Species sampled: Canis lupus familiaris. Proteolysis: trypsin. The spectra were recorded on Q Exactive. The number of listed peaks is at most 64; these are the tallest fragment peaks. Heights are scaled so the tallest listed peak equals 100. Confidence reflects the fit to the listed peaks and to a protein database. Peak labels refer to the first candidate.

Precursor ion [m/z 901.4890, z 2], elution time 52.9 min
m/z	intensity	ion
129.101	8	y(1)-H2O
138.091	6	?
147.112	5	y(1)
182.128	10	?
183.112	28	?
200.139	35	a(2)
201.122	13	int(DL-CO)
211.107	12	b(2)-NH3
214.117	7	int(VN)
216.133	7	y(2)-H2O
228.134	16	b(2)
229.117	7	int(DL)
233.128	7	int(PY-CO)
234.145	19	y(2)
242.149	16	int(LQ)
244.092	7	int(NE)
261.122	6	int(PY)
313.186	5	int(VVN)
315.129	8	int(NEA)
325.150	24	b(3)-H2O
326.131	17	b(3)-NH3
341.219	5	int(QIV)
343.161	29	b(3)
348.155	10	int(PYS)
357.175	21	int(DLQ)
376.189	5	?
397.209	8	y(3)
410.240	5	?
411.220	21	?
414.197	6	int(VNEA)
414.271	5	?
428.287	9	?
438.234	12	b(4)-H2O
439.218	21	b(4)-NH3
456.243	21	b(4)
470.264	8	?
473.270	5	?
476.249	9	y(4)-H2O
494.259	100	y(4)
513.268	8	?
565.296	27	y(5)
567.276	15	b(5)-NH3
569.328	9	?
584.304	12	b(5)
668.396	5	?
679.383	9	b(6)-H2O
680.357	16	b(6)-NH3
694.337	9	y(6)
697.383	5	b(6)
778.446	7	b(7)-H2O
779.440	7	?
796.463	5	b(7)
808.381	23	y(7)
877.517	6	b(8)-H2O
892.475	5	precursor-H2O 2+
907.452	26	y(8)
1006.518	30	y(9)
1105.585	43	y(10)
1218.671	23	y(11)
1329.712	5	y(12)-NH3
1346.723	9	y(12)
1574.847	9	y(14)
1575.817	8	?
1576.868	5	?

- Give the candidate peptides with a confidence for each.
  QVDLQIVVVNEAPYSK (99%)

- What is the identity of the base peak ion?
  m/z 494.259 is due to y(4), that is, the last 4 residues (PYSK), charge 1+.